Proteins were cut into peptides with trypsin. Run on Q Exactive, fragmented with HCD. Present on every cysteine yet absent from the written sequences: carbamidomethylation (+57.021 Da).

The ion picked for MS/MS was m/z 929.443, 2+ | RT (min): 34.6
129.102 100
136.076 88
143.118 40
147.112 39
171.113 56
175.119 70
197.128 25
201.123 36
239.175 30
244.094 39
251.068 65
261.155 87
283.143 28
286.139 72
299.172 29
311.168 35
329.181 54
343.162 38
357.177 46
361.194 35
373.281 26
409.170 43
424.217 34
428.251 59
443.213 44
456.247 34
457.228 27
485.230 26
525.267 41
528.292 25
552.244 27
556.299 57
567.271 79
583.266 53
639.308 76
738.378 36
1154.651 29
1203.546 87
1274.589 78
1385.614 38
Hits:
  VADGLQAGTCFVNTYNK | 99%
Modified residues: only the fixed ones
Formula: C80H124N22O27S
Theoretical neutral mass: 1856.8727 Da
Matched intensity: 62%
Bonds covered: 12 of 16
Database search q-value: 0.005
Observed mass: 1856.871 Da
Order not shown by the fragments: V1-A2, G8-F11
Fragment annotation:
ion	m/z
y1	147.112
y2	261.155
y3	424.217
y4	525.267
y5	639.308
y6	738.378
y10	1203.546
y11	1274.589
b2	171.113
b3	286.139
b4	343.162
b5	456.247
y1-H2O	129.102
y12-NH3	1385.614
b6-NH3	567.271
a2	143.118
a5	428.251
int(ADG)	244.094
int(GLQ)	299.172
int(ADGL)	357.177
immonium Y	136.076